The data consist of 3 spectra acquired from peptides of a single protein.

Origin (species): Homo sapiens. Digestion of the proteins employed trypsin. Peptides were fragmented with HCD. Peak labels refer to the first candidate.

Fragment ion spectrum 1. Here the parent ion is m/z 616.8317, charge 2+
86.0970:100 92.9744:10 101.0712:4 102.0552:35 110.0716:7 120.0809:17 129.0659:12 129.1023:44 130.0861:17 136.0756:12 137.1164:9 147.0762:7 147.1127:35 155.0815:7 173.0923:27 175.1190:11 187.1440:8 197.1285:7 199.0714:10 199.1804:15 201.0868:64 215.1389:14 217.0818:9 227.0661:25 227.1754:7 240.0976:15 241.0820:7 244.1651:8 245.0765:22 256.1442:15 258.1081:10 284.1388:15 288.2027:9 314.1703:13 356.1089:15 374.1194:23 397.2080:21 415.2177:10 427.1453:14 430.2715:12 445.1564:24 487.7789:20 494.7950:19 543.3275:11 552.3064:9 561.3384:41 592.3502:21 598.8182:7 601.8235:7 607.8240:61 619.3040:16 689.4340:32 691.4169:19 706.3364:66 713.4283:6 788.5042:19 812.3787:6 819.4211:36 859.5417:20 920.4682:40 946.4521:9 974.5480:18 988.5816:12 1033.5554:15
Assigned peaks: imm L/I (86.10), a1 (102.06), imm F (120.08), y1-H2O (129.10), y1-NH3 (130.09), y1 (147.11), internal EA-CO (173.09), internal EA (201.09), a2 (217.08), b2-H2O (227.07), b2 (245.08), b3-H2O (356.11), b3 (374.12), b4-H2O (427.15), y8(2+) (430.27), b4 (445.16), y9(2+) (494.80), y10(2+) (552.31), y5 (561.34), parent-H2O(2+) (607.82), y6 (689.43), y7 (788.50), y8 (859.54), y9 (988.58)
Candidate: (ac)-SDEAVKPFGLK (confident, 99%)

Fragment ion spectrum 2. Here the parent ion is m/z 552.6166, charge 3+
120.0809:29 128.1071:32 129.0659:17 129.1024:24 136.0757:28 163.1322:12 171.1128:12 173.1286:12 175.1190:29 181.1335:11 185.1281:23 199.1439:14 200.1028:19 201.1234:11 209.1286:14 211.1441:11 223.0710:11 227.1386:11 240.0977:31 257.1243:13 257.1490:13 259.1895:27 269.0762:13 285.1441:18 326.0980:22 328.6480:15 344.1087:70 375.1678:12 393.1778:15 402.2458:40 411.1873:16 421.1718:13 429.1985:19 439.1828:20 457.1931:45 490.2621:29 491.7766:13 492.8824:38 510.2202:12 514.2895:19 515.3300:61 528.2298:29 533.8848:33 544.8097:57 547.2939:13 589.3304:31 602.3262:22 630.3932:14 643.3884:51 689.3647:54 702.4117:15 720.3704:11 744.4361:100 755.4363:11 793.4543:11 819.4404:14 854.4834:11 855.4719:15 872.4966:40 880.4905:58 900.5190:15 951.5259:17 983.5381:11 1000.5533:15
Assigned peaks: y1 (175.12), b2-H2O (269.08), b3-H2O (326.10), b3 (344.11), y3 (402.25), a4 (429.20), b4-H2O (439.18), b4 (457.19), y8-H2O(2+) (491.78), b5-H2O (510.22), y4 (515.33), b5 (528.23), y5 (643.39), y6 (744.44), y7-H2O (854.48), y7-NH3 (855.47), y7 (872.50), y8 (1000.55)
Candidate: (ac)-EDGLAQQQTQLNLR (confident, 99%)

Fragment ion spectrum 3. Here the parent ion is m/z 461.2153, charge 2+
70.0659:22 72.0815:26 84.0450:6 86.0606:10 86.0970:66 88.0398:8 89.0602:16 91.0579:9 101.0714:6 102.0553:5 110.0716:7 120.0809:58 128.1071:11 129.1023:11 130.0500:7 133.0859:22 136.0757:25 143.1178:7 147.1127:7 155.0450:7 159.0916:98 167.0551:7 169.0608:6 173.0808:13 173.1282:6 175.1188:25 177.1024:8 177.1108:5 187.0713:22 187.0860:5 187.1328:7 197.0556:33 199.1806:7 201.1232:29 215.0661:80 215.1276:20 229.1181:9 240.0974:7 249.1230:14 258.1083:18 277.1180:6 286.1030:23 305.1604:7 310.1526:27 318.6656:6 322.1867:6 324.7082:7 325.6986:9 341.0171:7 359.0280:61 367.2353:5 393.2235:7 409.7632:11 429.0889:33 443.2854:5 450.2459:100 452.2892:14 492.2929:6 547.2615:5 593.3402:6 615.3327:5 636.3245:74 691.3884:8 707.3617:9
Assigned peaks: imm D (88.04), imm F (120.08), a1 (130.05), imm W (159.09), y1 (175.12), a2 (187.07), b2-H2O (197.06), b2 (215.07), a3 (258.11), b3 (286.10), y2-NH3 (305.16), y5-NH3(2+) (310.15), y5(2+) (318.67), y2 (322.19), y3 (393.22), y4 (450.25), y5 (636.32), y6 (707.36)
Candidate: (ac)-DGAWGAFR (confident, 99%)

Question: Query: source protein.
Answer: Fatty acid synthase (FASN, P49327).